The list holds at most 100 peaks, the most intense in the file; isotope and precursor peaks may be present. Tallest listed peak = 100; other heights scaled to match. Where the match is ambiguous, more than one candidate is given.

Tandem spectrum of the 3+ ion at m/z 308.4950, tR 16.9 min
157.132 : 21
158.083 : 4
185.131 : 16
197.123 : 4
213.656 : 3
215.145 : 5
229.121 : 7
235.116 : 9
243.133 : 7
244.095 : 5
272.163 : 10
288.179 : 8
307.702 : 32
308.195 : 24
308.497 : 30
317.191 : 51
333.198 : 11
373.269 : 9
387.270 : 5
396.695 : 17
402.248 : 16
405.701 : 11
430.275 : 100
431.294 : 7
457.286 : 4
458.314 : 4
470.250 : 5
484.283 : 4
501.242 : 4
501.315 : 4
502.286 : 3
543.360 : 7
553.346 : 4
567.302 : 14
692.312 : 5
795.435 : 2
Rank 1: IENPHWK
Confidence: 0.99
Next best: nothing close
Molecular formula: C43H62N12O11; Theoretical neutral mass: 922.4661 Da; Error: -3.2 ppm; Explained intensity: 20%; Bond coverage: 5 of 6; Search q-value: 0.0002; Neutral mass: 922.463 Da; Order not fixed by the main ion series: W6-K7
Matched peaks: 243.133 (b2), 308.497 (precursor^3), 333.198 (y2), 396.695 (y6-H2O^2), 405.701 (y6^2), 470.250 (y3), 567.302 (y4)

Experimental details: Protease for the digest: trypsin.